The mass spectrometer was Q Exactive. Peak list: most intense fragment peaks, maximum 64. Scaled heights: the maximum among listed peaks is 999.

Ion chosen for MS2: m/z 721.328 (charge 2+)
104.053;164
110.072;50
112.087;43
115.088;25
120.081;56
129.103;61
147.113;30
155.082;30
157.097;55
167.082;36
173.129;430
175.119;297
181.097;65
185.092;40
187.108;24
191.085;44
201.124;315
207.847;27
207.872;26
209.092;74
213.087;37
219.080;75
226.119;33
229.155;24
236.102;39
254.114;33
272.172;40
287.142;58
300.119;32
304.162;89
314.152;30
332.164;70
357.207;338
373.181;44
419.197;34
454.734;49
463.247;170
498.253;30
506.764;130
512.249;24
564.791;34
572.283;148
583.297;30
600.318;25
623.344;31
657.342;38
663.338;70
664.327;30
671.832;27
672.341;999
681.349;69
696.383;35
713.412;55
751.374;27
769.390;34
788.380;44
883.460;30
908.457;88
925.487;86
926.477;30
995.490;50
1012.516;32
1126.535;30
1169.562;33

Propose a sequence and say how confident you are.
1. SLMSPDIARS(ph)ER [firm]

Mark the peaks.
175.119 y1, 304.162 y2, 201.124 b2, 332.164 b3, 419.197 b4, 373.181 y3-H3PO4, 600.318 y5-H3PO4, 713.412 y6-H3PO4, 357.207 y6-H3PO4++, 925.487 y8-H3PO4, 463.247 y8-H3PO4++, 1012.516 y9-H3PO4, 506.764 y9-H3PO4++, 572.283 y10-H3PO4++, 314.152 b3-H2O, 1169.562 b11-H3PO4, 173.129 a2, 672.341 prec-H3PO4++, 157.097 int. SP-CO, 167.082 int. SP-H2O, 185.092 int. SP, 191.085 int. MS-CO, 213.087 int. PD, 219.080 int. MS, 300.119 int. SPD, 104.053 Imm-M, 112.087 Imm-R-NH3, 926.477 y8-H3PO4 isotope

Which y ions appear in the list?
y1 and y2.

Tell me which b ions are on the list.
b2, b3 and b4.